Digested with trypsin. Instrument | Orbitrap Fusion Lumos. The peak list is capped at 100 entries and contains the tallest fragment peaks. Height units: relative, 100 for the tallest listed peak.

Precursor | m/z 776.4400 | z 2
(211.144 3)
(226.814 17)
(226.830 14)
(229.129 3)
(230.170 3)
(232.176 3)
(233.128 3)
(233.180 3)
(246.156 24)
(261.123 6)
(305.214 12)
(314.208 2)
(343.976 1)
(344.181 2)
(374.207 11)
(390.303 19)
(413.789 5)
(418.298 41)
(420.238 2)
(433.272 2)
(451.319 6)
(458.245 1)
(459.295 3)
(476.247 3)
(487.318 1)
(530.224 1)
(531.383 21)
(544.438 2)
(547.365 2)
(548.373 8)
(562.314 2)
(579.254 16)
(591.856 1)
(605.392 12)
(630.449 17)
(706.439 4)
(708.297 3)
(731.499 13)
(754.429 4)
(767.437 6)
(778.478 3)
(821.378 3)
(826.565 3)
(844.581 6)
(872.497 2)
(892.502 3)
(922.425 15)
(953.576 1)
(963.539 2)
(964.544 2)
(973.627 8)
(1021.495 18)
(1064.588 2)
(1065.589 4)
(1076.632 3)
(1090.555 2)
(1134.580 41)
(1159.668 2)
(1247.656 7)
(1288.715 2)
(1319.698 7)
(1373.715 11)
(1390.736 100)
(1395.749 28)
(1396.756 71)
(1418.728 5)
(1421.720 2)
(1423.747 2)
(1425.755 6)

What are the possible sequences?
(+304.21)-IIVTLECTEAR (confident, 99%)

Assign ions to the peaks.
418.30 = b1; 1134.58 = y10; 246.16 = y2; 531.38 = b2; 390.30 = a1; 1021.50 = y9; 630.45 = b3; 579.25 = y5; 922.43 = y8; 731.50 = b4; 305.21 = tag ion; 973.63 = b6; 767.44 = precursor-H2O++; 844.58 = b5; 1076.63 = b7; 229.13 = y2-NH3; 821.38 = y7; 708.30 = y6; 826.57 = b5-H2O; 476.25 = y4; 1288.72 = b9-H2O; 1159.67 = b8-H2O; 344.18 = TLE internal; 314.21 = IVT internal

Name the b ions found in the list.
b1, b2, b3, b4, b5, b6 and b7.

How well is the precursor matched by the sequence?
Calculated m/z 776.4404 implies an error of -0.5 ppm.